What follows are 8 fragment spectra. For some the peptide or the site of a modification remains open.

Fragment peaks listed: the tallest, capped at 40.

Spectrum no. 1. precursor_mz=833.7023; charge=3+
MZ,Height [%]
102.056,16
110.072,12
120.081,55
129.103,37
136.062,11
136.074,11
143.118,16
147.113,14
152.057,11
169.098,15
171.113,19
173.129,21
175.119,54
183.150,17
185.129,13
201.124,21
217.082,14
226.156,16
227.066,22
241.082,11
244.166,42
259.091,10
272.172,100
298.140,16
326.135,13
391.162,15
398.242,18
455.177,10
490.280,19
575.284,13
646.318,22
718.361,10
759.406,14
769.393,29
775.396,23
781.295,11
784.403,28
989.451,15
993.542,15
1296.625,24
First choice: KQAQEETST(+79.97)PTEVDDIAAEAER picked at isotope +1
Confidence: very low, 35%
Runners-up: KQAQEETS(+79.97)TPTEVDDIAAEAER picked at isotope +1 (very low, 10%); KQAQEETSTPT(+79.97)EVDDIAAEAER picked at isotope +1 (very low, 5%); other (low, 50%)
The fragments leave the site open.
Fragment assignments for the leading candidate:
m/z 102.056: immonium E
m/z 120.081: b2-H2O(2+)
m/z 175.119: y1
m/z 575.284: y5
m/z 646.318: y6
m/z 759.406: y7
m/z 989.451: y9

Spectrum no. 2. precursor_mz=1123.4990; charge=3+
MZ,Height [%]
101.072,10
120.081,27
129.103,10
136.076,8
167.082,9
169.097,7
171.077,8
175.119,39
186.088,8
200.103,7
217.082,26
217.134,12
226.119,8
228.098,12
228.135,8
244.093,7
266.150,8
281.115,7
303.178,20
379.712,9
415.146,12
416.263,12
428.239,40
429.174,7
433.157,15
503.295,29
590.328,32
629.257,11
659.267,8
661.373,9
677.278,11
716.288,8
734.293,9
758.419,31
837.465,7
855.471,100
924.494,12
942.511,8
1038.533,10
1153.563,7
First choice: TDTDPFGPDDSLTGSAILGGAQDNS(+79.97)PPASSLQR picked at isotope +1
Confidence: high, 90%
Modifications: phosphorylation on S25; Residues whose order the peaks leave open: T1-D2, T3-D4, P5-F6, P8-S25, P27-A28
Fragment assignments:
m/z 101.072: immonium Q
m/z 120.081: immonium F
m/z 169.097: int(PA)
m/z 175.119: y1
m/z 186.088: int(GGA)
m/z 200.103: int(AQ)
m/z 217.082: b2
m/z 228.135: int(LGG)
m/z 244.093: int(QD)
m/z 266.150: int(PPA)
m/z 303.178: y2
m/z 379.712: y7(2+)
m/z 415.146: b4-H2O
m/z 416.263: y3
m/z 428.239: y8(2+)
m/z 429.174: int(AQDN)
m/z 433.157: b4
m/z 503.295: y4
m/z 590.328: y5
m/z 629.257: int(PFGPDD)
m/z 659.267: b6-H2O
m/z 677.278: b6
m/z 716.288: b7-H2O
m/z 734.293: b7
m/z 758.419: y7
m/z 837.465: y8-H2O
m/z 855.471: y8
m/z 924.494: y9-H3PO4
m/z 1038.533: y10-H3PO4
m/z 1153.563: y11-H3PO4

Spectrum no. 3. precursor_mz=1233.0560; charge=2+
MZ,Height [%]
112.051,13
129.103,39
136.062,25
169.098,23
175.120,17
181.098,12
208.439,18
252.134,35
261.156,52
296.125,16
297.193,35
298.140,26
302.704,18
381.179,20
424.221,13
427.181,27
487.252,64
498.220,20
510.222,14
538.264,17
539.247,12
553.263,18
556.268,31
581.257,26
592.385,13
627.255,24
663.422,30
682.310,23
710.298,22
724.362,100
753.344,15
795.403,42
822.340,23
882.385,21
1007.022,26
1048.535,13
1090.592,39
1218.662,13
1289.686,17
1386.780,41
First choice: TAT(+79.97)PAEEAEPAKPVVAPAS(+79.97)PENK picked at isotope +1
Confidence: low, 60%
Runners-up: T(+79.97)ATPAEEAEPAKPVVAPAS(+79.97)PENK picked at isotope +1 (low, 40%)
The fragments leave the site open.
Fragment assignments for the leading candidate:
m/z 129.103: y1-H2O
m/z 169.098: int(PA)
m/z 261.156: y2
m/z 297.193: int(PAK)
m/z 298.140: int(PAE)
m/z 424.221: b5-H3PO4
m/z 427.181: int(PAEE)
m/z 487.252: y4
m/z 498.220: int(PAEEA)
m/z 553.263: b6-H3PO4
m/z 556.268: y5-H3PO4
m/z 592.385: int(PAKPVV)
m/z 682.310: b7-H3PO4
m/z 724.362: y7-H3PO4
m/z 753.344: b8-H3PO4
m/z 795.403: y8-H3PO4
m/z 822.340: y7
m/z 882.385: b9-H3PO4
m/z 1007.022: y20-H3PO4(2+)
m/z 1090.592: y11-H3PO4
m/z 1218.662: y12-H3PO4
m/z 1386.780: y14-H3PO4

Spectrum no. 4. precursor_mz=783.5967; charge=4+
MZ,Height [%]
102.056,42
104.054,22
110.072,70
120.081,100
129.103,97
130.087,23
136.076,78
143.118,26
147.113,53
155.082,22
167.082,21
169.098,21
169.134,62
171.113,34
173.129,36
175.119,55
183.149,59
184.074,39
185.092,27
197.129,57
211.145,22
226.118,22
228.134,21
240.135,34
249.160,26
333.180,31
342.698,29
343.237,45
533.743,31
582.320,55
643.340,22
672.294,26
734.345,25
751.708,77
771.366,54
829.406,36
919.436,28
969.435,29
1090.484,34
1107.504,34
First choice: DREDGVVSKS(+79.97)VVDEEEAVGMEEQTVGEK picked at isotope +1
Confidence: very low, 30%
Runners-up: DREDGVVS(+79.97)KSVVDEEEAVGMEEQTVGEK picked at isotope +1 (very low, 25%); other (low, 45%)
The fragments leave the site open.
Fragment assignments for the leading candidate:
m/z 102.056: immonium E
m/z 104.054: immonium M
m/z 129.103: y1-H2O
m/z 130.087: y1-NH3
m/z 147.113: y1
m/z 228.134: int(AVG)
m/z 333.180: y3
m/z 643.340: y6-H2O
m/z 672.294: b6
m/z 771.366: b7
m/z 919.436: y8
m/z 1090.484: y10-NH3
m/z 1107.504: y10

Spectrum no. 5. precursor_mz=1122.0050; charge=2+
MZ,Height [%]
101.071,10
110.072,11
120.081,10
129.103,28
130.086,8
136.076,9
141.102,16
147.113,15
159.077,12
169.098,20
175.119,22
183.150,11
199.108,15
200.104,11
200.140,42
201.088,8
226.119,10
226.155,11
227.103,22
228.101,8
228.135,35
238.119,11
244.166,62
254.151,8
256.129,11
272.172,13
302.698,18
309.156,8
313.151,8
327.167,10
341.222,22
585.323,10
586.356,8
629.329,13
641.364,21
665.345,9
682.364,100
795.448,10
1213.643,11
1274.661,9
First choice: SASTESS(+79.97)AEVGLTEALAQADPK picked at isotope +1
Confidence: very low, 15%
Runners-up: SASTES(+79.97)SAEVGLTEALAQADPK picked at isotope +1 (very low, 15%); SAS(+79.97)TESSAEVGLTEALAQADPK picked at isotope +1 (very low, 10%); SAST(+79.97)ESSAEVGLTEALAQADPK picked at isotope +1 (very low, 5%); other (low, 55%)
The fragments leave the site open.
Fragment assignments for the leading candidate:
m/z 101.071: immonium Q
m/z 129.103: y1-H2O
m/z 130.086: y1-NH3
m/z 147.113: y1
m/z 159.077: b2
m/z 226.155: y2-H2O
m/z 228.101: b3-H2O
m/z 244.166: y2
m/z 629.329: y6
m/z 1213.643: y12

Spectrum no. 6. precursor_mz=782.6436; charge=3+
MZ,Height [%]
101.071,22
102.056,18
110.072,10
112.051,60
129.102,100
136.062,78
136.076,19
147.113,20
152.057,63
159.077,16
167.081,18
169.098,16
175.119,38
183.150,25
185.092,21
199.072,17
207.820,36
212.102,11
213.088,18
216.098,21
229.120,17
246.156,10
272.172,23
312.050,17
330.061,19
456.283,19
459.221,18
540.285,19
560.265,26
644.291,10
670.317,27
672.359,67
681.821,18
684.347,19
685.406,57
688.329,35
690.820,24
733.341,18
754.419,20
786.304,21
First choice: KVEVSEPLS(+79.97)GSES(+79.97)AGATS(+79.97)GGEK
Confidence: very low, 35%
Runners-up: KVEVSEPLSGS(+79.97)ES(+79.97)AGATS(+79.97)GGEK (very low, 35%); KVEVSEPLS(+79.97)GS(+79.97)ESAGATS(+79.97)GGEK (very low, 15%); other (very low, 15%)
The fragments leave the site open.
Fragment assignments for the leading candidate:
m/z 102.056: immonium E
m/z 129.102: y1-H2O
m/z 147.113: y1
m/z 456.283: b4
m/z 459.221: y5-H3PO4
m/z 560.265: y6-H3PO4
m/z 672.359: b6
m/z 688.329: y8-H3PO4
m/z 786.304: y8

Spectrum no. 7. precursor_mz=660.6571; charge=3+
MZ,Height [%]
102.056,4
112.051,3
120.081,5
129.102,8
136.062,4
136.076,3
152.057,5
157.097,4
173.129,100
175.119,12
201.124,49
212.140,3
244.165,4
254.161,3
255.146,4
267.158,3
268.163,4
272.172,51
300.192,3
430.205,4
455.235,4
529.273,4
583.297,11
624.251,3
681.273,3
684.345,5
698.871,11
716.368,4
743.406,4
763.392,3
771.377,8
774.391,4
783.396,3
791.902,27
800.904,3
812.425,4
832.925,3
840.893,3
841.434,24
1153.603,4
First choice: SLVGESRPVSVSTGANS(+79.97)PR
Confidence: very high, 99%
Modifications: phosphorylation on S17; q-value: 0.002; Peptide ends: one end was not made by the enzyme; Residues whose order the peaks leave open: S1-L2, G4-T13, A15-S17
Fragment assignments:
m/z 102.056: immonium E
m/z 129.102: int(VG-CO)
m/z 157.097: int(VG)
m/z 173.129: a2
m/z 175.119: y1
m/z 201.124: b2
m/z 254.161: y2-H2O
m/z 255.146: y2-NH3
m/z 272.172: y2
m/z 300.192: b3
m/z 430.205: int(GESR)
m/z 455.235: y4-H3PO4
m/z 583.297: y6-H3PO4
m/z 624.251: y5
m/z 681.273: y6
m/z 684.345: y7-H3PO4
m/z 698.871: y14-H3PO4(2+)
m/z 763.392: y15-H3PO4(2+)
m/z 771.377: y8-H3PO4
m/z 791.902: y16-H3PO4(2+)
m/z 840.893: y16(2+)
m/z 841.434: y17-H3PO4(2+)
m/z 1153.603: y12-H3PO4

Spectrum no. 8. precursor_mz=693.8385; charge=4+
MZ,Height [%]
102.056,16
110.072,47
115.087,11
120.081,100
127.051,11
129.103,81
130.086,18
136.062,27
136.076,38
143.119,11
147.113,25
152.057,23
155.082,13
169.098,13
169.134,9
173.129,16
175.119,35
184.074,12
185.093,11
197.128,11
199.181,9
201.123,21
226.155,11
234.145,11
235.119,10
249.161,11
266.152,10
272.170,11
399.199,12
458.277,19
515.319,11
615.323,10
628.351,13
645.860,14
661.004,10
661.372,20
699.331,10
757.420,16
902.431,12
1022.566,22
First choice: SGKGS(+79.97)PPSSVSPVSMHFPPAPTTPVSR picked at isotope +1
Confidence: very low, 25%
Runners-up: S(+79.97)GKGSPPSSVSPVSMHFPPAPTTPVSR picked at isotope +1 (very low, 15%); SGKGSPPSSVS(+79.97)PVSMHFPPAPTTPVSR picked at isotope +1 (very low, 15%); other (low, 45%)
The fragments leave the site open.
Fragment assignments for the leading candidate:
m/z 110.072: immonium H
m/z 120.081: immonium F
m/z 127.051: b2-H2O
m/z 175.119: y1
m/z 266.152: int(PPA)
m/z 399.199: b5-H3PO4
m/z 458.277: y4
m/z 699.331: int(PVSMHF)
m/z 757.420: y7
m/z 1022.566: y10

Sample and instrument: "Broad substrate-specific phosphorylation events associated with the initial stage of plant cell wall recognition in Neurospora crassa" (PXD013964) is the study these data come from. This one is from Neurospora crassa. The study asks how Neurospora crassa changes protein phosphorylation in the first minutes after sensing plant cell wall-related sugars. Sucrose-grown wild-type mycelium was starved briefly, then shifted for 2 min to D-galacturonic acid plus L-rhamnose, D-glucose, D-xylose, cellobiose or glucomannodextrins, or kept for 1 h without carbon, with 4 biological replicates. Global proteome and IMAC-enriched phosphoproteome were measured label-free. The protease here was trypsin. Note that the instrument was Q Exactive.